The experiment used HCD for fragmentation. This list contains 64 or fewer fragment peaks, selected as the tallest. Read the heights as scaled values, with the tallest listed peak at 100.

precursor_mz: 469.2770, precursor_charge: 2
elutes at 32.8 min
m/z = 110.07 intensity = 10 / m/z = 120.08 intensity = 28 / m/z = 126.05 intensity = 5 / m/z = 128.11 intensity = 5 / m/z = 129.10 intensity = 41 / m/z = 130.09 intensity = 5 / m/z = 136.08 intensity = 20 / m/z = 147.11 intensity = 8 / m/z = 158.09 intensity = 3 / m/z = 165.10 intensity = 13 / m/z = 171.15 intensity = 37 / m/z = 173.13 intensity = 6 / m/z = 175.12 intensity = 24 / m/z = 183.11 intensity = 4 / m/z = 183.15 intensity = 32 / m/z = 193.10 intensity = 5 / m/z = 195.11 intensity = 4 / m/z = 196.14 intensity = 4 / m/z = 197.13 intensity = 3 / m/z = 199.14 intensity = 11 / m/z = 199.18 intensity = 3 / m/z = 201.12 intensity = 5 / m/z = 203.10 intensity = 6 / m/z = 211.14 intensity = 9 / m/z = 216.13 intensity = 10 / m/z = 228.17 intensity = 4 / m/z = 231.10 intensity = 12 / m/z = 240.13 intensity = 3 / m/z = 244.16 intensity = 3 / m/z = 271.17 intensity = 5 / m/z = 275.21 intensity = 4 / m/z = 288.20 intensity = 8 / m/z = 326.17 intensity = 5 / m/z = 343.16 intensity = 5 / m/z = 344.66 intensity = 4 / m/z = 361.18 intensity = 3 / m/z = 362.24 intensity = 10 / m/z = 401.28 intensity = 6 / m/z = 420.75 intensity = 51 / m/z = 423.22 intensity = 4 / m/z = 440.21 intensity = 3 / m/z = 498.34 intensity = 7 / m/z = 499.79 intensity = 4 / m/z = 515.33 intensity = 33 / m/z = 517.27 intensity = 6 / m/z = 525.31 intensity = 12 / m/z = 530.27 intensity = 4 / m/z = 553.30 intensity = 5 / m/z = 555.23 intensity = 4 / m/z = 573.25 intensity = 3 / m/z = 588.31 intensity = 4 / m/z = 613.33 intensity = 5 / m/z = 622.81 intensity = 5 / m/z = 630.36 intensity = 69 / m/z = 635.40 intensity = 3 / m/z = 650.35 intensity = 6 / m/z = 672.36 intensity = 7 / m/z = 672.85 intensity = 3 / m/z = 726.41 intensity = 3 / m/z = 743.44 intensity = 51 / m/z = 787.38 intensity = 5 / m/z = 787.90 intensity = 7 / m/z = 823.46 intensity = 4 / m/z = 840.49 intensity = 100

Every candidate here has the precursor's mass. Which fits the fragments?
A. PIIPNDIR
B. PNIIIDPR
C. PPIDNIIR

Candidate C. Ion types: b and y; matched: 7 for A, 3 for B and 11 for C.

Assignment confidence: firm
Labelled peaks:
mz,ion
840.49,y7
630.36,y5
420.75,y7(2+)
743.44,y6
515.33,y4
183.15,int. PI-CO
175.12,y1
211.14,int. PI
288.20,y2
650.35,b6
401.28,y3
271.17,y2-NH3
613.33,y5-NH3
553.30,int. PIDNI
343.16,int. IDN
326.17,int. PID
423.22,b4
195.11,b2
823.46,y7-NH3
158.09,y1-NH3
440.21,int. PIDN
726.41,y6-NH3